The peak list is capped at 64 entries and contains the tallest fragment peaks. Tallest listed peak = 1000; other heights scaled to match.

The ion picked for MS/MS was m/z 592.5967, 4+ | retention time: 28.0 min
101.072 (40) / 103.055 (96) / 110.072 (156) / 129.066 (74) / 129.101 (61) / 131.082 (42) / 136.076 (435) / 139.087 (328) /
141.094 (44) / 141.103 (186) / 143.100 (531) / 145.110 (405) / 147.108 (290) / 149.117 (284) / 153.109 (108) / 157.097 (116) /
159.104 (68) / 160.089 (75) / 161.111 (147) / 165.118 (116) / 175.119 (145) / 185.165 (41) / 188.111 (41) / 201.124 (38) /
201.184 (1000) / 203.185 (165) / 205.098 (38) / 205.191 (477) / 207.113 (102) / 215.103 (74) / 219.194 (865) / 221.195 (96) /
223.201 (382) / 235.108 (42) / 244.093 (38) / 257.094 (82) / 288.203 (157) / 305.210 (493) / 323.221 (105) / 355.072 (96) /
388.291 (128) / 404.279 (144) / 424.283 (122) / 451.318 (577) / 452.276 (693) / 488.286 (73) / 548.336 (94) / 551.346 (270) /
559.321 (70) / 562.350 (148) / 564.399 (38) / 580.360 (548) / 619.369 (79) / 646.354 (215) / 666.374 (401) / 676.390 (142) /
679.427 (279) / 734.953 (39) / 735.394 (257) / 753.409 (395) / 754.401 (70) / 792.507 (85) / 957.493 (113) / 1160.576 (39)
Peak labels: 452.276 [b1+]; 451.318 [y1+]; 580.360 [y2+]; 305.210 [cleaved tag]; 666.374 [b3+]; 753.409 [b4+]; 679.427 [y3+]; 551.346 [b2+]; 735.394 [b4-H2O+]; 562.350 [y2-H2O+]; 676.390 [int(GADK(+304.21))]; 424.283 [a1+]; 957.493 [b6+]; 792.507 [y4+]; 619.369 [int(ADK(+304.21))]; 244.093 [int(GAD)]
Peptide: (+304.21)-FVDSFGADK(+304.21)LVEK(+304.21), confident, 99%
Precursor mass error: -1.6 ppm
Intensity explained: 35%
Bond coverage: 9 of 12
Observed mass: 2366.358 Da

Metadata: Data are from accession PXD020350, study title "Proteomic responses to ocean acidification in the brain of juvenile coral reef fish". Organism(s): Acanthochromis polyacanthus. Digestion protease: trypsin. The data come from Q Exactive HF.